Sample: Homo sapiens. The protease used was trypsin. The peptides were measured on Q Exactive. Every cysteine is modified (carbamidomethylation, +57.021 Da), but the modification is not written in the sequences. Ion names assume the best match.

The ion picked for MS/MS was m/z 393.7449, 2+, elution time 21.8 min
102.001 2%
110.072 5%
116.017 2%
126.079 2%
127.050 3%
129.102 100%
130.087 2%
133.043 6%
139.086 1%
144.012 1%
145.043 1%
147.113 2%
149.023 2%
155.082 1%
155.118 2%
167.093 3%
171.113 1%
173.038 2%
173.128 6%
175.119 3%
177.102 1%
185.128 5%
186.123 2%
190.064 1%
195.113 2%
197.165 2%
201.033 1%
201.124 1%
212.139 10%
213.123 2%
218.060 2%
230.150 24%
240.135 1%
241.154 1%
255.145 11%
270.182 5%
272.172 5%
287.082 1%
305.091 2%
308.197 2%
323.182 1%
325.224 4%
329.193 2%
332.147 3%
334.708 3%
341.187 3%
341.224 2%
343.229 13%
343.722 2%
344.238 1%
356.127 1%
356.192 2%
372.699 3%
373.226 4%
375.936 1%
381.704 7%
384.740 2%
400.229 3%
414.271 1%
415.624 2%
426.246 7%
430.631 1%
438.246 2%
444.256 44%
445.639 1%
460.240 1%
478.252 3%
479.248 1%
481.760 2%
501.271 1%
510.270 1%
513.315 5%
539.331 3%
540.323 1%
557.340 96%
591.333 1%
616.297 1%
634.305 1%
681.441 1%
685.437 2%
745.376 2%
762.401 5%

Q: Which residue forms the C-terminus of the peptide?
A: R = arginine.

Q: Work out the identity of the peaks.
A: y1 +R (175.119); y2 +P (272.172); y4 +AT (444.256); y5 +I (557.340); y6 +K (685.437); b2 +TK (230.150); b4 +IA (414.271); y2-NH3 (255.145); y3-NH3 (356.192); y4-H2O (426.246); y5-H2O (539.331); y6-NH3(2+) (334.708); b2-H2O (212.139); b2-NH3 (213.123); b3-H2O (325.224); precursor-H2O(2+) (384.740); int. IA (185.128)

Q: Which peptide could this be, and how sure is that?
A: TKIATPR
Chance of being right: 0.99

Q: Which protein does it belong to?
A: Microtubule-associated protein tau (MAPT, P10636), residues 466 to 472.

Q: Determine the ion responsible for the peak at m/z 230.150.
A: The peak at m/z 230.150 is assigned to b2, which represents the first 2 residues (TK), charge 1+.

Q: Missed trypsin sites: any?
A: The chain stayed uncut after K2, which makes 1.